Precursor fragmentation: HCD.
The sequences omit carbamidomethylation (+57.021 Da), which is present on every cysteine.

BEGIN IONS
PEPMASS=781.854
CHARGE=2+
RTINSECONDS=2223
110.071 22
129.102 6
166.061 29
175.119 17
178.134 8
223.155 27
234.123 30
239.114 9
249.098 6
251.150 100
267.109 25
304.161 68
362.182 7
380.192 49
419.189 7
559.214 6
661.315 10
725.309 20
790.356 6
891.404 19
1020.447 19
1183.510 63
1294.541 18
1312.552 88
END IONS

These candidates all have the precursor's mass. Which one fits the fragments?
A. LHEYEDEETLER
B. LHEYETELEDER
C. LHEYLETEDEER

Chosen: B (LHEYETELEDER). Totals of matched b and y ions: 9 for A, 12 for B and 8 for C.

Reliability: very strong, 99%
Fragment matches:
| m/z | ion |
|---|---|
| 175.119 | y(1) |
| 304.161 | y(2) |
| 419.189 | y(3) |
| 661.315 | y(5) |
| 790.356 | y(6) |
| 891.404 | y(7) |
| 1020.447 | y(8) |
| 1183.510 | y(9) |
| 1312.552 | y(10) |
| 725.309 | y(11)^2 |
| 251.150 | b(2) |
| 380.192 | b(3) |
| 1294.541 | y(10)-18 |
| 362.182 | b(3)-18 |
| 223.155 | a(2) |
| 239.114 | int HE-28 |
| 249.098 | int HE-18 |
| 267.109 | int HE |
| 559.214 | int HEYE |
| 110.071 | imm. H |